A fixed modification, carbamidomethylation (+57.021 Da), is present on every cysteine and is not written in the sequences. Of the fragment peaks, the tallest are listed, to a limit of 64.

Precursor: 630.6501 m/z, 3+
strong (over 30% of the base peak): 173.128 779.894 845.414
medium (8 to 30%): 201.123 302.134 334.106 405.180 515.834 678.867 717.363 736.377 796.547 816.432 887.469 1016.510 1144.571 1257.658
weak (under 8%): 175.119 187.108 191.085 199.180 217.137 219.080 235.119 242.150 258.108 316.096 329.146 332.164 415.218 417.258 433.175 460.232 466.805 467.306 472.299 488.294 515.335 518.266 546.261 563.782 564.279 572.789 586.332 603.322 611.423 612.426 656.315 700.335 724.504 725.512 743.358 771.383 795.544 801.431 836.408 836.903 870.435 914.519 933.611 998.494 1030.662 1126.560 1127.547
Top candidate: SIMSDVLQEAVNDANRK [99%]
Modified residues: none
Precursor error: -1.5 ppm
Intensity explained: 78%
Backbone bonds with an ion: 13 of 16
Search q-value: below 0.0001
Protein: Trigger factor (tig, A0A3G8M2I2)
Neutral mass: 1888.928 Da
Order taken from the database: S1-I2, N15-K17
Peak labels:
m/z 173.128: a2
m/z 191.085: internal-MS-CO
m/z 201.123: b2
m/z 219.080: internal-MS
m/z 242.150: internal-LQ
m/z 258.108: internal-QE
m/z 302.134: internal-SDV
m/z 316.096: internal-MSD-H2O
m/z 329.146: internal-QEA
m/z 332.164: b3
m/z 334.106: internal-MSD
m/z 415.218: internal-SDVL
m/z 417.258: y3
m/z 433.175: internal-MSDV
m/z 488.294: y4
m/z 563.782: y10-H2O++
m/z 564.279: y10-NH3++
m/z 572.789: y10++
m/z 603.322: y5
m/z 678.867: y12++
m/z 700.335: y6-NH3
m/z 717.363: y6
m/z 736.377: y13++
m/z 771.383: y14-NH3++
m/z 779.894: y14++
m/z 816.432: y7
m/z 836.408: y15-H2O++
m/z 836.903: y15-NH3++
m/z 845.414: y15++
m/z 870.435: y8-NH3
m/z 887.469: y8
m/z 998.494: y9-H2O
m/z 1016.510: y9
m/z 1126.560: y10-H2O
m/z 1127.547: y10-NH3
m/z 1144.571: y10
m/z 1257.658: y11

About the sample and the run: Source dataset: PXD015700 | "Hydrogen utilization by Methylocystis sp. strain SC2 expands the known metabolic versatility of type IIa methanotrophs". The sample originates from Methylocystis hydrogenophila. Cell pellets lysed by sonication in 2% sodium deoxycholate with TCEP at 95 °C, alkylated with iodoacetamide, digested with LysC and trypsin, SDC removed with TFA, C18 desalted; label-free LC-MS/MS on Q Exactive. The digesting enzyme was trypsin. Measured on Q Exactive.